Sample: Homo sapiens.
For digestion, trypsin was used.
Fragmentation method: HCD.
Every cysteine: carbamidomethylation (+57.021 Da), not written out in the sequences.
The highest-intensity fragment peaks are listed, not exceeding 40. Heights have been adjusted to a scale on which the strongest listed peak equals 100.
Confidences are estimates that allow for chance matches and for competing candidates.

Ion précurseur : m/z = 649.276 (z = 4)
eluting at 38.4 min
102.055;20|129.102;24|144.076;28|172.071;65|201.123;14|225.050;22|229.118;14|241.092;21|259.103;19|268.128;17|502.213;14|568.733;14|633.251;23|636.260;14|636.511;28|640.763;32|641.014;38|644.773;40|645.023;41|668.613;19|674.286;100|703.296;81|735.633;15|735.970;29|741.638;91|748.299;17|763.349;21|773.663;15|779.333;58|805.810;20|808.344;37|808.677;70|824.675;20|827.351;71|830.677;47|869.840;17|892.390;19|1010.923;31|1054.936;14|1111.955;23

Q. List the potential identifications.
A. NGSLDSPGKQDTEEDEEEDEKDK (prob. 0.99)

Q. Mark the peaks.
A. 102.055 = imm E, 129.102 = y1-H2O+, 144.076 = a2+, 172.071 = b2+, 201.123 = internal SL, 229.118 = internal LD, 241.092 = b3-H2O+, 259.103 = b3+, 502.213 = y8-H2O++, 568.733 = y9++, 633.251 = y10++, 644.773 = precursor-H2O++++, 645.023 = precursor-NH3++++, 674.286 = y17+++, 703.296 = y18+++, 741.638 = y19+++, 748.299 = y12++, 763.349 = y6+, 779.333 = y20+++, 805.810 = y13++, 808.344 = y21+++, 808.677 = y21+++ M+1, 827.351 = y22+++, 869.840 = y14++, 892.390 = y7+, 1010.923 = y17++, 1111.955 = y19++

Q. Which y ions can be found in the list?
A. y6, y7, y9, y10, y12, y13, y14, y17, y18, y19, y20, y21 and y22.

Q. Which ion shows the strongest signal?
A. m/z 674.286: y17+++, the last 17 residues (PGKQDTEEDEEEDEKDK), charge 3+.

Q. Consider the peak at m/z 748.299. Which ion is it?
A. At m/z 748.299: y12++, corresponding to the last 12 residues (TEEDEEEDEKDK), charge 2+.

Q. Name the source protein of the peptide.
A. Nuclear migration protein nudC (NUDC, Q9Y266), residues 134 to 156.